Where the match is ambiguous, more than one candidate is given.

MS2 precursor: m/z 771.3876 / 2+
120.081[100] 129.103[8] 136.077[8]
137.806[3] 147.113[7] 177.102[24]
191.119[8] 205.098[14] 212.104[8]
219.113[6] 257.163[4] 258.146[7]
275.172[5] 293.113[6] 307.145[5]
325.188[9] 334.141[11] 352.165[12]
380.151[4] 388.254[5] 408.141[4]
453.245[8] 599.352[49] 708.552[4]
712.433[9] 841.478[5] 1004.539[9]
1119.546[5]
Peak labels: 147.113 -> y1, 275.172 -> y2, 388.254 -> y3, 599.352 -> y5, 712.433 -> y6, 841.478 -> y7, 1004.539 -> y8, 205.098 -> b2, 352.165 -> b3, 129.103 -> y1-18, 257.163 -> y2-18, 258.146 -> y2-17, 177.102 -> a2, 191.119 -> internal FA-28, 212.104 -> internal PN, 219.113 -> internal FA, 293.113 -> internal YE, 325.188 -> internal IPN, 334.141 -> internal FAD, 408.141 -> internal DYE, 453.245 -> internal PNLQ, 120.081 -> imm F, 136.077 -> imm Y
Best candidate: GFFADYEIPNLQK (prob. 99%)
PTMs: none; Calculated mass: 1540.7562 Da; Share of listed intensity explained: 94%; Organism: Homo sapiens; Measured neutral mass: 1540.761 Da; Order not fixed by the main ion series: G1-F2, A4-D5, P9-N10

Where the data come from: Species: Homo sapiens. Sample conditions: material: primary hepatic stellate cells; treatment: vehicle (PBS); time: 1 h; extract: anti-His tag co-immunoprecipitation. The sample was digested using trypsin. Setup: Orbitrap Fusion, HCD.